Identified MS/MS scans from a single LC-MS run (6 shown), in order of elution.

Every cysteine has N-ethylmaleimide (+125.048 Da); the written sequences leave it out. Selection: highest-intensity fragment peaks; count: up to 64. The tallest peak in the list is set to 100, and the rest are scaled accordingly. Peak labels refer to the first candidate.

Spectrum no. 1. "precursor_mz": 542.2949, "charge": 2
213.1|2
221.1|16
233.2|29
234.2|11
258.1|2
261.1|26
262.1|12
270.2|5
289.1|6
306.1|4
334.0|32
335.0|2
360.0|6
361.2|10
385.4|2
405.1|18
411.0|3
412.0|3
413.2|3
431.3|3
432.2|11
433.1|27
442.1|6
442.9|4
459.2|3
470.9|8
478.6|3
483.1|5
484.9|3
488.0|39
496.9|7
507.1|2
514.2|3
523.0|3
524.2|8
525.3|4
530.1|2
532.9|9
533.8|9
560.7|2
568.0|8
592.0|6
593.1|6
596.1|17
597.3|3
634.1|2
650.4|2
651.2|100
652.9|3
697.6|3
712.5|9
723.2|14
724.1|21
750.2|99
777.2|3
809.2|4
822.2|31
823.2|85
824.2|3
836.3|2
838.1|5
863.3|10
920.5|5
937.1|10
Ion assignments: 488.0 (y5) | 651.2 (y6) | 750.2 (y7) | 863.3 (y8) | 432.2 (y8++) | 221.1 (b2) | 334.0 (b3) | 433.1 (b4) | 596.1 (b5) | 809.2 (b8) | 937.1 (b9) | 413.2 (y4-H2O) | 634.1 (y6-NH3) | 306.1 (a3) | 405.1 (a4) | 532.9 (precursor-H2O++) | 597.3 (b5 isotope)
Likeliest peptide: YGIVYGGVQK
Posterior probability: 99%
Could also be: none
PTMs: none; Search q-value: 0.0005; Precursor neutral mass: 1082.575 Da; Residues whose order the peaks leave open: Y1-G2, G6-V8

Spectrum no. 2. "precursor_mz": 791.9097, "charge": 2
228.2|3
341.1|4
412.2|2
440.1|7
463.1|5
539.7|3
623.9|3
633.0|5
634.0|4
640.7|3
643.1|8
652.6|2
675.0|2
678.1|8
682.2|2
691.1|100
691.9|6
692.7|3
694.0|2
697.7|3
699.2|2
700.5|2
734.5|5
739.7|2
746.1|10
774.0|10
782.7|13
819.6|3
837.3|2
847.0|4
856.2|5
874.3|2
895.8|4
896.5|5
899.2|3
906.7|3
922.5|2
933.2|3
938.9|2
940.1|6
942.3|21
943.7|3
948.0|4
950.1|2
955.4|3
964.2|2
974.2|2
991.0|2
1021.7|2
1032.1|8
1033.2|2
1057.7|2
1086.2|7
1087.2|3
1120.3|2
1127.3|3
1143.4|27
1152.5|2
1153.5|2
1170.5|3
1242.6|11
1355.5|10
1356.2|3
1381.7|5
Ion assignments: 463.1 (y4) | 1086.2 (y9) | 1143.4 (y10) | 1242.6 (y11) | 1355.5 (y12) | 228.2 (b2) | 341.1 (b3) | 440.1 (b4) | 874.3 (b8) | 1120.3 (b10) | 691.1 (y6-H2O) | 412.2 (a4) | 699.2 (a7) | 782.7 (precursor-H2O++) | 1087.2 (y9 isotope)
Likeliest peptide: VQLVGDDFFVTNTK
Posterior probability: 99%
Could also be: none
PTMs: none; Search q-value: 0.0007; Precursor neutral mass: 1581.805 Da; Residues whose order the peaks leave open: V1-Q2, D6-F8, F9-V10, T11-K14

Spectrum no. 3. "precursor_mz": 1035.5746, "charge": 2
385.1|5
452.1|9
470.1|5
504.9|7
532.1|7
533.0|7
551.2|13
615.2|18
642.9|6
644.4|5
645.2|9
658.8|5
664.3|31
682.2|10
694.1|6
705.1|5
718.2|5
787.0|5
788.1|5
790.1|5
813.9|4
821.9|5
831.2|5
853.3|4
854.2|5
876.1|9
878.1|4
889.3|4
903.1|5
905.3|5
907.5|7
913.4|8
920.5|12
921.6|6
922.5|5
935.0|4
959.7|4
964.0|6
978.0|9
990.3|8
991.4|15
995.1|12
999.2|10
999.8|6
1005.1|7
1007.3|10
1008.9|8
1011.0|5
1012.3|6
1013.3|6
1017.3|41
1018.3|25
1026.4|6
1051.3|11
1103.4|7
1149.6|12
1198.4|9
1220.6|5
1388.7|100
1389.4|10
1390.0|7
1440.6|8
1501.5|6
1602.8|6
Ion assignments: 876.1 (y9) | 1149.6 (y12) | 1220.6 (y13) | 1388.7 (y15) | 1501.5 (y16) | 1602.8 (y17) | 682.2 (b7) | 551.2 (b6-H2O) | 664.3 (b7-H2O) | 1026.4 (precursor-H2O++)
Likeliest peptide: VGVVLTIPAAGSEGSGNTVITK
Posterior probability: 90%
Could also be: none
PTMs: none; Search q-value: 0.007; Precursor neutral mass: 2069.135 Da; Residues whose order the peaks leave open: V1-L5, P8-A9, G11-E13, G14-K22

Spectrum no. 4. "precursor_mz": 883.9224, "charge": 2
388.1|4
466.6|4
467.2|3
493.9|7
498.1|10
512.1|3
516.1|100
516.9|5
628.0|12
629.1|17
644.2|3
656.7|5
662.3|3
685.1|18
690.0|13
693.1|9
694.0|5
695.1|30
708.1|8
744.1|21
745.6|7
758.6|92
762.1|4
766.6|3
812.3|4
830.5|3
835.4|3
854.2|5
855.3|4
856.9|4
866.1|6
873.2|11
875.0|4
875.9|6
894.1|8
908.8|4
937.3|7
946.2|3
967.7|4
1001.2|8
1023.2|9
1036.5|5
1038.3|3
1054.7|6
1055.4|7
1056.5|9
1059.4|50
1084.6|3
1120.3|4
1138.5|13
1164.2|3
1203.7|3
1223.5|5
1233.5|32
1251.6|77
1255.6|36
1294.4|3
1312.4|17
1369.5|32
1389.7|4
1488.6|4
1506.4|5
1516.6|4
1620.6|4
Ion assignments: 516.1 (y5) | 629.1 (y6) | 744.1 (y7) | 873.2 (y8) | 1059.4 (y9) | 1255.6 (y11) | 628.0 (y11++) | 1312.4 (y12) | 656.7 (y12++) | 1369.5 (y13) | 685.1 (y13++) | 1516.6 (y14) | 758.6 (y14++) | 512.1 (b5) | 708.1 (b7) | 894.1 (b8) | 1023.2 (b9) | 1138.5 (b10) | 1251.6 (b11) | 1506.4 (b14) | 1620.6 (b15) | 498.1 (y5-H2O) | 1294.4 (y12-H2O) | 493.9 (b5-H2O) | 690.0 (b7-H2O) | 1120.3 (b10-H2O) | 1233.5 (b11-H2O) | 1488.6 (b14-H2O) | 1223.5 (a11) | 875.0 (precursor-H2O++) | 516.9 (y5 isotope)
Likeliest peptide: SYFGGPVWEDLPGTNK
Posterior probability: 99%
Could also be: none
PTMs: none; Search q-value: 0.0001; Precursor neutral mass: 1765.830 Da; Residues whose order the peaks leave open: S1-Y2, P6-V7, P12-T14

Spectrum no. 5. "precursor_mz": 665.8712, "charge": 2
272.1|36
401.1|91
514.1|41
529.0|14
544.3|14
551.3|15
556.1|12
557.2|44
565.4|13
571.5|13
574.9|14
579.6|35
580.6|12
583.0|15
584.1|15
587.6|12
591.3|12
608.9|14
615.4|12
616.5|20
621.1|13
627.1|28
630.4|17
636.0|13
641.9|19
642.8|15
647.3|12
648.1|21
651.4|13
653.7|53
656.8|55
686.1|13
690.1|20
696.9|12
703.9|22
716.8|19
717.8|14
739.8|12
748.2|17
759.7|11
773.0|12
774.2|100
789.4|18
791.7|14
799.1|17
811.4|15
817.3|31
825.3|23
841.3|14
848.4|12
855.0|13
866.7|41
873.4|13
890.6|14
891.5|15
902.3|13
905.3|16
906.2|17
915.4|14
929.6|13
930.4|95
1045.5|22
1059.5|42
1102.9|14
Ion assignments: 272.1 (y2) | 514.1 (y4) | 774.2 (y6) | 873.4 (y7) | 930.4 (y8) | 1045.5 (y9) | 579.6 (y10++) | 615.4 (y11++) | 557.2 (b6) | 817.3 (b8) | 1059.5 (b10) | 401.1 (y3 or b4) | 656.8 (precursor-H2O++)
Likeliest peptide: TAIDGVFILEPR
Posterior probability: 99%
Could also be: none
PTMs: none; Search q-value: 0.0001; Precursor neutral mass: 1329.728 Da; Residues whose order the peaks leave open: F7-I8, L9-E10, P11-R12

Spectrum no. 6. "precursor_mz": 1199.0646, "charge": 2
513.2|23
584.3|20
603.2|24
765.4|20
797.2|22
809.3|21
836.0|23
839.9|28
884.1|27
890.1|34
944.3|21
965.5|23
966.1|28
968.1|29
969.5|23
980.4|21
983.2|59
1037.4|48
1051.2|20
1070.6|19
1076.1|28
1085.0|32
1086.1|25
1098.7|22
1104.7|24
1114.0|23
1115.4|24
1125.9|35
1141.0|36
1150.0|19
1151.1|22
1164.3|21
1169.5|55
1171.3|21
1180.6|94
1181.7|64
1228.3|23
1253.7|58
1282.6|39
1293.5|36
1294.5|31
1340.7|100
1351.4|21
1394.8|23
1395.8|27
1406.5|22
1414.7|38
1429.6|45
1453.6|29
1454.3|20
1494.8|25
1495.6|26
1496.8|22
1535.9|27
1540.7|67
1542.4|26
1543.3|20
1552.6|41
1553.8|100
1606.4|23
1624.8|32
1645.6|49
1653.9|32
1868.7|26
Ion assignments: 968.1 (y8) | 1115.4 (y9) | 1228.3 (y10) | 584.3 (b6) | 797.2 (b8) | 1169.5 (b12) | 1282.6 (b13) | 1429.6 (b14) | 1645.6 (b16) | 965.5 (b10-H2O) | 1070.6 (y19++ or b11)
Likeliest peptide: LSGKPTNVSVSVIM[Oxidation]SEGDGICY
Posterior probability: 90%
Could also be: none
PTMs: oxidation on M14; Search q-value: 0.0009; Precursor neutral mass: 2396.115 Da; Residues whose order the peaks leave open: L1-T6, N7-V8, S9-V12, S15-E16, G17-Y22

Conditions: The digesting enzyme was trypsin. Instrument = Orbitrap Fusion Lumos; fragmentation = CID. Fragment tolerance: 0.5 m/z.